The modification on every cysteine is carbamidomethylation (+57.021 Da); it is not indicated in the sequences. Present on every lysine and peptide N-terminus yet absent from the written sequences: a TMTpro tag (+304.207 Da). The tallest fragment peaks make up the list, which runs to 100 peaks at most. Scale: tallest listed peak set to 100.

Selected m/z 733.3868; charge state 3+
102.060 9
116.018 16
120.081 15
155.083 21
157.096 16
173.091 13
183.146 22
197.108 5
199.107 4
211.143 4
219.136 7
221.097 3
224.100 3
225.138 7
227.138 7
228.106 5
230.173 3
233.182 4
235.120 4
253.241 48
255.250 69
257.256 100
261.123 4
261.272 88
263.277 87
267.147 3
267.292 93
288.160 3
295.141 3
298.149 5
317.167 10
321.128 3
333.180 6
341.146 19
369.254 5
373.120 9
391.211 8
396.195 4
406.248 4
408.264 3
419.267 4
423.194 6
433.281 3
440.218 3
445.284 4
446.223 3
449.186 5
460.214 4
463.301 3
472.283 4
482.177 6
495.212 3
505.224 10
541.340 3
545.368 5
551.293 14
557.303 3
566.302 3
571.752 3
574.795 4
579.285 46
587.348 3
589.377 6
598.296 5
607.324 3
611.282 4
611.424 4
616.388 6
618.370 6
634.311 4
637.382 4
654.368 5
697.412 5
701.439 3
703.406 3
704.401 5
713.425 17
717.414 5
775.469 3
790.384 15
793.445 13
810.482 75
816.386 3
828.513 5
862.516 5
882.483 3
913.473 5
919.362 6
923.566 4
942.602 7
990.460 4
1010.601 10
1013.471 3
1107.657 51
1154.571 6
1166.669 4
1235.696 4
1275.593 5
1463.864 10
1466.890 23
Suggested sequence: GGCPGGEATPSLPPLLGGTR 90%
Mods: only the fixed ones
Chemical formula: C88[13C]7H157N25[15N]2O30S
Share of listed intensity explained: 22%
Bond coverage: 8 of 19
Order taken from the database: G1-C3, P4-G6, E7-A8, P14-R20
Peak identities: y_7 (713.425), y_8 (810.482), y_9 (923.566), y_10 (1010.601), y_11 (1107.657), b_3 (579.285), b_6 (790.384), b_8 (990.460), b_11 (1275.593), y_8-NH3 (793.445), a_3 (551.293), int PGGE (341.146)

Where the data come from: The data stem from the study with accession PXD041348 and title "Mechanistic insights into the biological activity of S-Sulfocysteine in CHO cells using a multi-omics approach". The sample analysed here came from Cricetulus griseus. The peptides come from proteins digested with trypsin. The data come from timsTOF Pro.